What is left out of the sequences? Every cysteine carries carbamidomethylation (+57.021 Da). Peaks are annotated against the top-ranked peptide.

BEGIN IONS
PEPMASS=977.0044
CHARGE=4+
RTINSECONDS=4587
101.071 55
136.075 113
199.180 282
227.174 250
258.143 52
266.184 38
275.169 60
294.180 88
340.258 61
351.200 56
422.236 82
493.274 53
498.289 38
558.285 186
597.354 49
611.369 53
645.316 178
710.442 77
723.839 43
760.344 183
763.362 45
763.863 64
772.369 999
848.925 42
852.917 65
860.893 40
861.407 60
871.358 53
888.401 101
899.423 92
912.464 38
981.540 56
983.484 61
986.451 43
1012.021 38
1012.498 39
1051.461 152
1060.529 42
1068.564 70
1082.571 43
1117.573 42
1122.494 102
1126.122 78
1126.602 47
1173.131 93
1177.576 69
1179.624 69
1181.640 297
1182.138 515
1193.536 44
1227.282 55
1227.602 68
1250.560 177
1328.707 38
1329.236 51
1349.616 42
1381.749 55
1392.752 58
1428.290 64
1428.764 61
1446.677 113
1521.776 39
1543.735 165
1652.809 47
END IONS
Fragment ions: 275.169 [y2 +QK]; 558.285 [y5 +PGE]; 645.316 [y6 +S]; 760.344 [y7 +D]; 888.401 [y8 +Q]; 1051.461 [y9 +Y]; 1122.494 [y10 +A]; 1193.536 [y11 +A]; 1250.560 [y12 +G]; 1349.616 [y13 +V]; 1446.677 [y14 +P]; 723.839 [y14++]; 1543.735 [y15 +P]; 772.369 [y15++]; 227.174 [b2 +LI]; 340.258 [b3 +L]; 611.369 [b6 +AEA]; 710.442 [b7 +V]; 1381.749 [b13]; 1181.640 [b22++]; 258.143 [y2-NH3]; 763.362 [y15-H2O++]; 763.863 [y15-NH3++]; 1173.131 [b22-NH3++]; 199.180 [a2]; 294.180 [PPV internal]; 351.200 [PPVG internal]; 422.236 [QPPV internal]; 493.274 [PPVGAA internal]; 101.071 [imm(Q)]; 136.075 [imm(Y)]; 1182.138 [b22++ 13C]
Sequence: LILAEAVMEGRPTPDKTLLNAQPPVGAAYQDSPGEQK (90%)
Elemental formula: C171H278N46O56S
Theoretical neutral mass: 3904.0041 Da
Share of listed intensity explained: 74%
Bond coverage: 17 of 36
Species: Homo sapiens
Order taken from the database: A4-A6, M8-T13, P14-Q22, P33-E35, Q36-K37

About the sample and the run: Source organism: Homo sapiens. Sample conditions: extract: whole proteome; method: triplex SILAC (light/medium/heavy), basic reversed-phase fractionation, Q Exactive; silac mix: light lenalidomide 1 uM, medium lenalidomide 10 uM, heavy DMSO; fraction: 19. Enzymatic digestion was performed using trypsin. Acquired with HCD fragmentation.